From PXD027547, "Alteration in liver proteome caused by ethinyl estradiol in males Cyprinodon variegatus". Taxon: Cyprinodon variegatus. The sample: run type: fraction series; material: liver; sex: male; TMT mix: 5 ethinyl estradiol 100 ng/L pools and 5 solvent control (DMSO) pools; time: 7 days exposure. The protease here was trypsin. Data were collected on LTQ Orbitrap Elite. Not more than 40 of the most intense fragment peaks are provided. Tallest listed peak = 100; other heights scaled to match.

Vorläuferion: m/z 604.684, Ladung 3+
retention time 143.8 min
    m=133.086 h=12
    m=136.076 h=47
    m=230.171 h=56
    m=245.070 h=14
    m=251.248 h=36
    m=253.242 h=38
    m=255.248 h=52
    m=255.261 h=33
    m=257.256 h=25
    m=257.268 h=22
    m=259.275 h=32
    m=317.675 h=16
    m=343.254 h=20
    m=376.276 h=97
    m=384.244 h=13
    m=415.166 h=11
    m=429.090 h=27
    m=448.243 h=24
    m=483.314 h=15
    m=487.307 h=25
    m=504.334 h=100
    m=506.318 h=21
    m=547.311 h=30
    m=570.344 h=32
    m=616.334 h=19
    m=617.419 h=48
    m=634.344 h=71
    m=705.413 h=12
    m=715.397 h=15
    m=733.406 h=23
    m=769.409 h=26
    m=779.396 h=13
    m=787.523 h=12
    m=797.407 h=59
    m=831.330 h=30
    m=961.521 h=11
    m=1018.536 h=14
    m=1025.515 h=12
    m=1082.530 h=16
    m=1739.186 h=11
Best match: [TMT6plex]-M[Oxidation]AVSYIDGILQK[TMT6plex]
Confidence: firm, 99%
Chemical formula: C76[13C]8H140N16[15N]2O23S; Share of listed intensity explained: 64%; Bond coverage: 9 of 11; From protein: Prosaposin (A0A3Q2CDA2); Position in protein: 427-438; Organism: Cyprinodon variegatus; Neutral mass: 1811.030 Da
Marked peaks: [(136.076, "imm. Y"), (230.171, "intact tag"), (376.276, "y1"), (384.244, "b2-CH4SO"), (448.243, "b2"), (483.314, "b3-CH4SO"), (487.307, "y2-NH3"), (504.334, "y2"), (547.311, "b3"), (570.344, "b4-CH4SO"), (616.334, "b4-H2O"), (617.419, "y3"), (634.344, "b4"), (733.406, "b5-CH4SO"), (769.409, "a5"), (779.396, "b5-H2O"), (787.523, "y5"), (797.407, "b5"), (961.521, "b7-CH4SO"), (1018.536, "b8-CH4SO"), (1025.515, "b7"), (1082.530, "b8")]